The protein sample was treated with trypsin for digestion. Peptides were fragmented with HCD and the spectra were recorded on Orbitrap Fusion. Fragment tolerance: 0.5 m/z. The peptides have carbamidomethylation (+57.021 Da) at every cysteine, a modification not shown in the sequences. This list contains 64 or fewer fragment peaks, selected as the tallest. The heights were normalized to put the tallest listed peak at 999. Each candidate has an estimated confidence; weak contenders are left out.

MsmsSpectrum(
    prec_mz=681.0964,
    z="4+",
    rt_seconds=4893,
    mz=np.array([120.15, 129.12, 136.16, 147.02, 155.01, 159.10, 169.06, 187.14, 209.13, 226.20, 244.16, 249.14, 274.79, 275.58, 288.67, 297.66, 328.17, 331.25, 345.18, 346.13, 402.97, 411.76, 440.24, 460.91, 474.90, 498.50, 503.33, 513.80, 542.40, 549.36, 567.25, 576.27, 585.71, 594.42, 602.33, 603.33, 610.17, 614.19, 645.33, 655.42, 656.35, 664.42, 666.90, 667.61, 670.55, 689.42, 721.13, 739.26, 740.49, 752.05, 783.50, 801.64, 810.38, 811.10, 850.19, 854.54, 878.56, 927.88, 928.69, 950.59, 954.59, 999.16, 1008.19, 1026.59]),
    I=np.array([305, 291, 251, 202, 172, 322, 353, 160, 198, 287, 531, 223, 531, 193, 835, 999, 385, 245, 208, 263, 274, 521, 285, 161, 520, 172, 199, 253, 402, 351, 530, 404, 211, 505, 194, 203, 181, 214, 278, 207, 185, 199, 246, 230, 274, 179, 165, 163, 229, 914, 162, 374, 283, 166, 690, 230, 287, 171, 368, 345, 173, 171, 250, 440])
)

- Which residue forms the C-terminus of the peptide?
  Lysine (K)

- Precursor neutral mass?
  2720.356 Da, found by subtracting 1.00728 from the m/z and multiplying the difference by 4.

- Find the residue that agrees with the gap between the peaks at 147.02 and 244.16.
  The peaks are 97.14 apart, matching proline (P) with residue mass 97.05.

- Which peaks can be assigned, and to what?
  y1 at 147.02, y2 at 244.16, y8 at 1026.59, y9^2 at 549.36, y12^2 at 752.05, y14^2 at 850.19, y14^3 at 567.25, y15^2 at 878.56, y17^2 at 950.59, y18^2 at 1008.19, b2 at 209.13, b3 at 346.13, b5 at 594.42, b5^2 at 297.66, b7^2 at 411.76, b8^2 at 440.24, y1-H2O at 129.12, y2-H2O at 226.20, y6-H2O at 783.50, b3-H2O at 328.17, b6-H2O at 689.42, b15^3 or y4-NH3 at 542.40, y13^2 or y6 at 801.64, imm F at 120.15, imm Y at 136.16, imm W at 159.10

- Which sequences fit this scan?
  HAHFTLDGSGPVYLEAPKLEEWPK
ID confidence: 99%

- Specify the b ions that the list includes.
  b2, b3, b5, b7 and b8.

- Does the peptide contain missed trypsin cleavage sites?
  1 altogether: after K18.

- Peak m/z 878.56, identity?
  Identity of m/z 878.56: y15^2 - the last 15 residues (GPVYLEAPKLEEWPK), charge 2+.